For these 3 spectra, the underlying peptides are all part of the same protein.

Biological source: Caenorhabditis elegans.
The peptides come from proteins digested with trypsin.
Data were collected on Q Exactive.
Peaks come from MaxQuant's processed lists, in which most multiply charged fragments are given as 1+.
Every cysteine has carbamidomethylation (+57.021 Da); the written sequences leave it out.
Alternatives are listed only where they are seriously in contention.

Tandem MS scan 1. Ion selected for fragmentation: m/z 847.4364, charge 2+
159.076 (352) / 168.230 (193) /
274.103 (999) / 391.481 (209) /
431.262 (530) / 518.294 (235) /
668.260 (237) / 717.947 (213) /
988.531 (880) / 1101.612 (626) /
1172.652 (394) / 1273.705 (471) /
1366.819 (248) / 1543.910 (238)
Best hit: SADFTAIDLELSGLGGK
Confidence in the match: 99%
Fragment annotation: 159.076 b2, 274.103 b3, 431.262 y5, 518.294 y6, 988.531 y10, 1101.612 y11, 1172.652 y12, 1273.705 y13

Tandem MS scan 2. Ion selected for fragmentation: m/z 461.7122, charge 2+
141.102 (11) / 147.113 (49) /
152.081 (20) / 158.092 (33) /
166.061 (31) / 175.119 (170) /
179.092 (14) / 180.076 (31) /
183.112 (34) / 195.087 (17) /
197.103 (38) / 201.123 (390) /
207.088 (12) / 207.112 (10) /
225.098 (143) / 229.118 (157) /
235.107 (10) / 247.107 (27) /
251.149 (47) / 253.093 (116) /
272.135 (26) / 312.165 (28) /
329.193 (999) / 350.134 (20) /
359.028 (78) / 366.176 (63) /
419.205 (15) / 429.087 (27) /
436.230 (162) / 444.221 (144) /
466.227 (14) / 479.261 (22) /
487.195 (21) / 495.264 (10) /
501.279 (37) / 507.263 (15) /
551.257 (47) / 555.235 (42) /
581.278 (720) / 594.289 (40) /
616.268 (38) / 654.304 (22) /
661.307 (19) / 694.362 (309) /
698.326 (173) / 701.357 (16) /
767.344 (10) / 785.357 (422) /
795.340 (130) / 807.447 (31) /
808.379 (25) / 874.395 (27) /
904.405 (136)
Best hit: HSFDFNR
Confidence in the match: 99%
Fragment annotation: 158.092 y1-NH3, 175.119 y1, 197.103 a2, 207.088 b2-H2O, 225.098 b2, 272.135 y2-NH3, 350.134 internal SFD, 419.205 y3-NH3, 436.230 y3, 487.195 b4, 551.257 y4, 698.326 y5, 767.344 y6-H2O, 785.357 y6

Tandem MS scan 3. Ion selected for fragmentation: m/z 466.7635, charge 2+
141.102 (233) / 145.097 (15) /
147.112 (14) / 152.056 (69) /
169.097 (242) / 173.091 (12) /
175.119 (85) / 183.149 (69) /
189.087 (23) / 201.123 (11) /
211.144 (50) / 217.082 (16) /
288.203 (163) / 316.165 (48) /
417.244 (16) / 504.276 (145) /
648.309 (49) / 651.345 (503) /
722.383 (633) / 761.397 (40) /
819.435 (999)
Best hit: IPAFSEIR
Confidence in the match: 99%
Fragment annotation: 141.102 internal PA-CO, 169.097 internal PA, 175.119 y1, 183.149 a2, 189.087 internal SE-CO, 211.144 b2, 217.082 internal SE, 288.203 y2, 316.165 internal PAF, 417.244 y3, 504.276 y4, 651.345 y5, 722.383 y6, 819.435 y7

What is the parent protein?
Target of EGR1 protein 1 (parn-2, Q9NA76).

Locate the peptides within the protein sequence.
IPAFSEIR (23-30), SADFTAIDLELSGLGGK (52-68), HSFDFNR (141-147).

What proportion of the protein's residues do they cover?
Coverage by residue: 32 of 490 (7%).